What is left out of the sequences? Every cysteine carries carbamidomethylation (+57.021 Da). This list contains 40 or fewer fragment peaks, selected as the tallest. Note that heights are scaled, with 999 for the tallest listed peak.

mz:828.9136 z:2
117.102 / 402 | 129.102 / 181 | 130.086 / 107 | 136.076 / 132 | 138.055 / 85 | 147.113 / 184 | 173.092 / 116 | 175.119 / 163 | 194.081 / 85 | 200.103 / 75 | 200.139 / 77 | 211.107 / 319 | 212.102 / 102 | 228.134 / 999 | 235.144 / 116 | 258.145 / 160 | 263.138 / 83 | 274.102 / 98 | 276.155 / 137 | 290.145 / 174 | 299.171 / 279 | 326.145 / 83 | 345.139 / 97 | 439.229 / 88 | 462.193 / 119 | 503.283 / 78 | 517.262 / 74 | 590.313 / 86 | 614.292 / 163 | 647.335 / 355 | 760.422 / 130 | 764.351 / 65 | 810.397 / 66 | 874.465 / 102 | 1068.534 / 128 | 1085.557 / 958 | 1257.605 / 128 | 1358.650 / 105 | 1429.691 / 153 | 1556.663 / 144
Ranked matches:
* VQATGDPNNLGSNIEK 0.99
Modified residues: none
Calculated monoisotopic mass: 1655.8115 Da
Matched intensity: 74%
Bond coverage: 11 of 15
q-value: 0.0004
Neutral mass: 1655.813 Da
Order taken from the database: V1-Q2, G5-D6, P7-N8, N13-I14
Peak annotations:
228.134 b2
1085.557 y10
647.335 y6
211.107 b2-NH3
299.171 b3
147.113 y1
129.102 y1-H2O
258.145 y2-H2O
1429.691 y14
276.155 y2
760.422 y7
1257.605 y12
1068.534 y10-NH3
173.092 internal-AT
130.086 y1-NH3
1358.650 y13
874.465 y8
212.102 internal-PN
274.102 internal-TGD
345.139 internal-ATGD
439.229 b5-H2O
590.313 y5
326.145 internal-PNN
503.283 y4
200.139 a2
200.103 internal-QA

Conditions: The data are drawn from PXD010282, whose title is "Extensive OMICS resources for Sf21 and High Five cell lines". Organisms in this study: Spodoptera frugiperda and Trichoplusia ni. The sample: strain: Sf21; material: cells; extract: tryptic peptides, high pH reversed-phase prefractionated; method: MaxQuant Andromeda peak list, HCD FTMS. Digest: trypsin. The software merged each recognised isotope cluster into one peak at charge 1.